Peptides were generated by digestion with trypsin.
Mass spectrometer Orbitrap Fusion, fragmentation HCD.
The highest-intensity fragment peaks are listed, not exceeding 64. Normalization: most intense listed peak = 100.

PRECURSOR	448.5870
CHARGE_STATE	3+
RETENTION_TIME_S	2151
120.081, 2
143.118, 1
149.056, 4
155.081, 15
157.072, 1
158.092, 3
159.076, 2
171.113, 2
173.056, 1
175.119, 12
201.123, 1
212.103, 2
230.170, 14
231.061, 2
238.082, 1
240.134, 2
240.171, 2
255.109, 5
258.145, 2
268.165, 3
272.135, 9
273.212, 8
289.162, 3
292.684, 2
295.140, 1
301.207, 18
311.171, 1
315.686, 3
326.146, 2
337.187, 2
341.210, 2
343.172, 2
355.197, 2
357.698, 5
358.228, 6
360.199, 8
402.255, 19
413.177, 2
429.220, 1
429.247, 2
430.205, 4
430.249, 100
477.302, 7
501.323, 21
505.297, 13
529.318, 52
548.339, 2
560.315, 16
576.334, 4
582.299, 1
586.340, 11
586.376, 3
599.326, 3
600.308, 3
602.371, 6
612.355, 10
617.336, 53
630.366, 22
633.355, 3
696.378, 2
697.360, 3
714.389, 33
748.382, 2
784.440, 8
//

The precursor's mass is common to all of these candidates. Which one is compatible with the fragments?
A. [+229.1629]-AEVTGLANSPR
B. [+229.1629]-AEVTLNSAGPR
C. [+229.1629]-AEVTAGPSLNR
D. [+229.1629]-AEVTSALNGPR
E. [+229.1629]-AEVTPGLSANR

E fits best.

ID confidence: secure
Ion assignments:
m/z 175.119: y_1
m/z 289.162: y_2
m/z 360.199: y_3
m/z 560.315: y_5
m/z 617.336: y_6
m/z 714.389: y_7
m/z 357.698: y_7^2
m/z 301.207: b_1
m/z 430.249: b_2
m/z 529.318: b_3
m/z 630.366: b_4
m/z 784.440: b_6
m/z 158.092: y_1-NH3
m/z 272.135: y_2-NH3
m/z 343.172: y_3-NH3
m/z 429.220: y_4-H2O
m/z 430.205: y_4-NH3
m/z 599.326: y_6-H2O
m/z 600.308: y_6-NH3
m/z 696.378: y_7-H2O
m/z 697.360: y_7-NH3
m/z 612.355: b_4-H2O
m/z 273.212: a_1
m/z 402.255: a_2
m/z 501.323: a_3
m/z 602.371: a_4
m/z 143.118: int(GL-CO)
m/z 155.081: int(PG)
m/z 159.076: int(SA)
m/z 171.113: int(GL)
m/z 201.123: int(VT)
m/z 240.134: int(GLS-H2O)
m/z 258.145: int(GLS)
m/z 268.165: int(PGL)
m/z 355.197: int(VTPG)
m/z 230.170: cleaved tag